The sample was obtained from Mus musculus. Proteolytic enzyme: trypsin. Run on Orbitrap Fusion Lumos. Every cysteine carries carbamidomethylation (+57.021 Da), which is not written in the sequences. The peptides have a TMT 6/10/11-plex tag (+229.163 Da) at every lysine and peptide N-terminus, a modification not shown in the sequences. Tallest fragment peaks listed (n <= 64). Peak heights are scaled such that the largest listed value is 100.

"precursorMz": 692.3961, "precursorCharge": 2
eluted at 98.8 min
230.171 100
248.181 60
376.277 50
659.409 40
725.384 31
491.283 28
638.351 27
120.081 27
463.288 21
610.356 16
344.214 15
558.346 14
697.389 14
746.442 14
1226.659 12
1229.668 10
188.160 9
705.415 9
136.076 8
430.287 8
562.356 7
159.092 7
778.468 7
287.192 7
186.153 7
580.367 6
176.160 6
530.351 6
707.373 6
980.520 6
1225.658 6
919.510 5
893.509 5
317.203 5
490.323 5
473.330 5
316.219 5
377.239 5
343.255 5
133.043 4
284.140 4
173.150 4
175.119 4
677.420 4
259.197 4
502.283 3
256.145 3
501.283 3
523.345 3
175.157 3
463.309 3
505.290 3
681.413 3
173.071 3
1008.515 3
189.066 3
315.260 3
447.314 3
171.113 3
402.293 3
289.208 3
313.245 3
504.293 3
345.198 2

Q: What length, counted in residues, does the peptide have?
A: The peptide has 8 residues.

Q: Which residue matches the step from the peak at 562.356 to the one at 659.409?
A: The spacing of 97.053 matches proline (P), whose residue mass is 97.053.

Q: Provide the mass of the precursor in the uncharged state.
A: 1382.778 Da, found by subtracting 1.00728 from the m/z and multiplying the difference by 2.

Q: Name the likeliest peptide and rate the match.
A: GGFFSPWK
Confidence in the match: 99%
Could also be: n/a

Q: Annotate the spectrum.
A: Imm-F at 120.081, Imm-W at 159.092, tag ion at 230.171, int(PW-CO) at 256.145, a1 at 259.197, int(PW) at 284.140, b1 at 287.192, a2 at 316.219, b2 at 344.214, y1 at 376.277, a3 at 463.288, b3 at 491.283, y2 at 562.356, a4 at 610.356, b4 at 638.351, y3 at 659.409, a5 at 697.389, b5-H2O at 707.373, b5 at 725.384, y4 at 746.442, y5 at 893.509, a7 at 980.520, b7 at 1008.515

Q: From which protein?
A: Membrane-associated guanylate kinase, WW and PDZ domain-containing protein 2 (Magi2, Q9WVQ1), residues 681 to 688 (other genes whose proteins hold it: 1).

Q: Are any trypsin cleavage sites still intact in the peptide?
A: No site was missed.

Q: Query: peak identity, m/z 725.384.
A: What appears at m/z 725.384 is b5, namely the first 5 residues (GGFFS), charge 1+.